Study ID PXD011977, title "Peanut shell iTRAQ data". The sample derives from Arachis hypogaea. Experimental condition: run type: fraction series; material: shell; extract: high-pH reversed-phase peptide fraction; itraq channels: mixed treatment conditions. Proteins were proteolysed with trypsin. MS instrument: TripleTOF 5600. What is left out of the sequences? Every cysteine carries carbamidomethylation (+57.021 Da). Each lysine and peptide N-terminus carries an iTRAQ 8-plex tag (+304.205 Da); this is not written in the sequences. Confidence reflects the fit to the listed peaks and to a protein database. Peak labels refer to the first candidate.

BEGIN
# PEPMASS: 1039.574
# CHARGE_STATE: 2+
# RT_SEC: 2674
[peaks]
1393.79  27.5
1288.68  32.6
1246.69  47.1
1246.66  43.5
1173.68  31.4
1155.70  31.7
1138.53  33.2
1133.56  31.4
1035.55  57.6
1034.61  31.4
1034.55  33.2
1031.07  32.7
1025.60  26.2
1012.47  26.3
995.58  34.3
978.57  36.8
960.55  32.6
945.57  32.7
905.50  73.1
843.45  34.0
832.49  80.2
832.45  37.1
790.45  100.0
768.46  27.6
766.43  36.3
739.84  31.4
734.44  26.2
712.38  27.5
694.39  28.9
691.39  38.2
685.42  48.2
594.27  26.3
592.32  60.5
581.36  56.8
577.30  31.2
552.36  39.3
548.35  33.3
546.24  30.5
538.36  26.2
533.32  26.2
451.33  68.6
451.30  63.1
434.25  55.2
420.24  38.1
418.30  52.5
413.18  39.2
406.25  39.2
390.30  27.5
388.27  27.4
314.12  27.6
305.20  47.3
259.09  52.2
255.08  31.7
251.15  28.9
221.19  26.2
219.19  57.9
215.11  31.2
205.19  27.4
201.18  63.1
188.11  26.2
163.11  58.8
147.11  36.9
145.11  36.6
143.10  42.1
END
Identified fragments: 451.33 [y1], 538.36 [y2], 685.42 [y3], 832.49 [y4], 945.57 [y5], 1173.68 [y7], 1288.68 [y8], 694.39 [y9^2], 406.25 [b1], 592.32 [b3], 691.39 [b4], 790.45 [b5], 905.50 [b6], 1034.55 [b7], 1133.56 [b8], 1246.69 [b9], 1393.79 [b10], 1155.70 [y7-H2O], 1031.07 [precursor-NH3^2]
Candidate: TGEVVDEVIFFSK
Estimated probability: 99%
Formula: C82[13C]14H152N20[15N]2O28 | Theoretical neutral mass: 2077.1557 Da | Intensity explained: 34% | Bonds covered: 11 of 12 | Order taken from the database: G2-E3